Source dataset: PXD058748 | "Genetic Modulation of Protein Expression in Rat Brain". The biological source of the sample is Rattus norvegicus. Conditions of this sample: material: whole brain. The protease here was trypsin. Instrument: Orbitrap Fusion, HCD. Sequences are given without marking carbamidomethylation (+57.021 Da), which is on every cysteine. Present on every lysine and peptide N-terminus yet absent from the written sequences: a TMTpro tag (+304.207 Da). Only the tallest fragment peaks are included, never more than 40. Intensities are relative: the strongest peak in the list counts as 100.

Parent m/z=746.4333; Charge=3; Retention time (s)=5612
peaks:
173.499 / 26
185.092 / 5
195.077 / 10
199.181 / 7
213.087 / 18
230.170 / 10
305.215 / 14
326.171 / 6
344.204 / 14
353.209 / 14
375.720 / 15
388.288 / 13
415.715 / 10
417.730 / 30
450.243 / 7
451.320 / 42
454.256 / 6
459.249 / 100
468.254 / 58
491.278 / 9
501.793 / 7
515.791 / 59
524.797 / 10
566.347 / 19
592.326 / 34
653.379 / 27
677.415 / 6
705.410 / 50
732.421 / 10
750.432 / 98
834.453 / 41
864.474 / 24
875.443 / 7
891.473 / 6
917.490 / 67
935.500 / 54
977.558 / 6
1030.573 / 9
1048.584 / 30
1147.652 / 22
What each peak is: y1 +K (451.320) | y2 +D (566.347) | y3 +S (653.379) | y4 +P (750.432) | y4²⁺ (375.720) | y5 +N (864.474) | y6 +L (977.558) | b2 +GE (491.278) | b3 +T (592.326) | b4 +L (705.410) | b5 +E (834.453) | b6 +T (935.500) | b7 +L (1048.584) | b8 +V (1147.652) | y4-H2O (732.421) | b6-H2O (917.490) | b7-H2O (1030.573) | a4 (677.415) | int(PS) (185.092) | whole tag (305.215)
Peptide: GETLETLVLLNPSDK
Confidence: 99%
Modifications: only the fixed ones
Theoretical neutral mass: 2236.2812 Da
Share of listed intensity explained: 58%
Backbone bonds with an ion: 13 of 14
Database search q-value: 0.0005
Neutral mass: 2236.278 Da